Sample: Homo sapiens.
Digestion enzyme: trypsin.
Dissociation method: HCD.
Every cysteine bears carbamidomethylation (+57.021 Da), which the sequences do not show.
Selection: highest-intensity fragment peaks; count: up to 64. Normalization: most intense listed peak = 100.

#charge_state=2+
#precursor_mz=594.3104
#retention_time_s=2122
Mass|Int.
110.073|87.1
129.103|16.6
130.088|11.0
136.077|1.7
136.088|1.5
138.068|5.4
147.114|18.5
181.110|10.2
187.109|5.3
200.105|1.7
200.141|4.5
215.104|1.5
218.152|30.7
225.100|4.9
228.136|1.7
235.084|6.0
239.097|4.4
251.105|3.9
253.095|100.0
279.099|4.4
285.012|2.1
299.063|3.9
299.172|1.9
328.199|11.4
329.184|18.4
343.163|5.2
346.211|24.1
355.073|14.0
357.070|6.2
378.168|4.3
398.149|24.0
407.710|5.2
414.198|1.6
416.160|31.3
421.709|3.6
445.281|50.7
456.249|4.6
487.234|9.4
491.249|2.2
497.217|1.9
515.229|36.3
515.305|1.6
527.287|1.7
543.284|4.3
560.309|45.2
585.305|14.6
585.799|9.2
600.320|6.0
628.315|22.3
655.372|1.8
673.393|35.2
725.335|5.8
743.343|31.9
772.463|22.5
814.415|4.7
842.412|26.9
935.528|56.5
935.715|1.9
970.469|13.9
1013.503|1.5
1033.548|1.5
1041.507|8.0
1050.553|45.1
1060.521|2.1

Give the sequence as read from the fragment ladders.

The precursor at m/z 594.3104 with charge 2+ has a neutral mass of 1186.606 Da.

Here is the y series, read from the C-terminus and starting from water plus a proton (19.018):
y1 147.114: +128.096 = K
y2 218.152: +71.038 = A
y3 346.211: +128.059 = Q
y4 445.281: +99.070 = V
y5 560.309: +115.028 = possibly D
y6 673.393: +113.084 = L/I
y7 772.463: +99.070 = V
y8 935.528: +163.065 = Y
y9 1050.553: +115.025 = D
Step from the final y ion to the whole peptide (MH+): 137.06 = H

b series, read from the N-terminus, starting from a proton (1.007):
b2 253.095: +252.088 = a gap that could be D + H
b3 416.160: +163.065 = Y
b4 515.229: +99.069 = V
b5 628.315: +113.086 = L/I
b6 743.343: +115.028 = possibly D
b7 842.412: +99.069 = V
b8 970.469: +128.057 = Q
b9 1041.507: +71.038 = A
Going from the last b ion to the whole peptide (MH+ minus water): 128.10 = K

Together the steps give HDYVL[gap 115.028]VQAK, with each open stretch written as its mass. Any L could be I.

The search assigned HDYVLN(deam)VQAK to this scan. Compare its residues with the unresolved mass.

- N(deam): calculated 115.027, observed 115.028
Peptide mass: 1186.598 Da (calculated).

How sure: secure, 99%
Peaks accounted for:
| m/z | ion |
|---|---|
| 253.095 | b2+ |
| 110.073 | H immonium |
| 935.528 | y8+ |
| 445.281 | y4+ |
| 560.309 | y5+ |
| 1050.553 | y9+ |
| 515.229 | b4+ |
| 673.393 | y6+ |
| 743.343 | b6+ |
| 416.160 | b3+ |
| 218.152 | y2+ |
| 842.412 | b7+ |
| 346.211 | y3+ |
| 398.149 | b3-H2O+ |
| 772.463 | y7+ |
| 628.315 | b5+ |
| 147.114 | y1+ |
| 329.184 | y3-NH3+ |
| 129.103 | y1-H2O+ |
| 585.305 | parent-H2O++ |
| 970.469 | b8+ |
| 328.199 | y3-H2O+ |
| 130.088 | y1-NH3+ |
| 487.234 | a4+ |
| 585.799 | parent-NH3++ |
| 1041.507 | b9+ |
| 235.084 | b2-H2O+ |
| 600.320 | a5+ |
| 725.335 | b6-H2O+ |
| 187.109 | int(N(deam)V-CO) |
| 343.163 | int(N(deam)VQ) |
| 225.100 | a2+ |
| 814.415 | a7+ |
| 456.249 | int(LN(deam)VQ) |
| 200.141 | y2-H2O+ |
| 279.099 | int(DY) |
| 378.168 | int(DYV) |
| 543.284 | y5-NH3+ |
| 251.105 | int(DY-CO) |
| 421.709 | b7++ |
| 497.217 | b4-H2O+ |
| 299.172 | int(VQA) |
| 228.136 | int(VQ) |
| 136.077 | Y immonium |
| 200.105 | int(QA) |
| 215.104 | int(N(deam)V) |